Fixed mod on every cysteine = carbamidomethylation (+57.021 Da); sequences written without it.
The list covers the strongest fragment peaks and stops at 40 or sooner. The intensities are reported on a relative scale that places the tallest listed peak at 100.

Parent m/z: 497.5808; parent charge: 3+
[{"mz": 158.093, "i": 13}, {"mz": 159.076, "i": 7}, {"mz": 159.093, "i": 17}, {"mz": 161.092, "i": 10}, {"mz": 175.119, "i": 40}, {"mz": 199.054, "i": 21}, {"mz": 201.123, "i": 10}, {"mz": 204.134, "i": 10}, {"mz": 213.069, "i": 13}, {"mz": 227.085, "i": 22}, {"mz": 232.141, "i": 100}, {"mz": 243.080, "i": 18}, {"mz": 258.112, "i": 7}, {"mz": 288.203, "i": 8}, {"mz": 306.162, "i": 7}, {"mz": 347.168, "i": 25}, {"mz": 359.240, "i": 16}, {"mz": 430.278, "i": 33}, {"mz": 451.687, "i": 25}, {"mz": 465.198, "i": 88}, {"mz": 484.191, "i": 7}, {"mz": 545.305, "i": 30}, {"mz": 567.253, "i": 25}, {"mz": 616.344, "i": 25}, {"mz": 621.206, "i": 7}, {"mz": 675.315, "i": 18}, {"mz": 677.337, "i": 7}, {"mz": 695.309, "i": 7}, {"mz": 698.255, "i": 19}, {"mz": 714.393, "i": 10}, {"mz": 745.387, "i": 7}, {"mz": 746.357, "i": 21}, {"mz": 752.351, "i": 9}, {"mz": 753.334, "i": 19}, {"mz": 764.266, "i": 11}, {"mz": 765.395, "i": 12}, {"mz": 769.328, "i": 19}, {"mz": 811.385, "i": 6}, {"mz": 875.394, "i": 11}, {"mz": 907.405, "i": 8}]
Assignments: {"y(1) +R": 175.119, "y(2) +L": 288.203, "y(3) +A": 359.240, "y(4) +A": 430.278, "y(5) +D": 545.305, "y(6) +A": 616.344, "y(7) +E": 745.387, "b(5)": 675.315, "b(6) +A": 746.357, "b(7) +E": 875.394, "y(1)-17": 158.093}
Plausible peptides:
- M(ox)LREEAEADAALR, probability 99%
Formula: C60H103N19O23S; Theoretical neutral mass: 1489.7195 Da; Matched intensity: 29%; Backbone bonds with an ion: 8 of 12; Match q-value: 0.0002; From protein: BRO1 domain-containing protein (A0A8R1WH06); Residues: 455-467; Taxon: Bombyx mori; Precursor neutral mass: 1489.721 Da; Stretches of unproven order: M1-E5

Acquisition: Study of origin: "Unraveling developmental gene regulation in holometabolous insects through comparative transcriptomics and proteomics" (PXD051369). Species sampled: Bombyx mori. Sample details: material: whole animal; time: egg, freshly laid (white); stage: egg. For digestion, trypsin was used. Which instrument and fragmentation? Orbitrap Exploris 480 and HCD.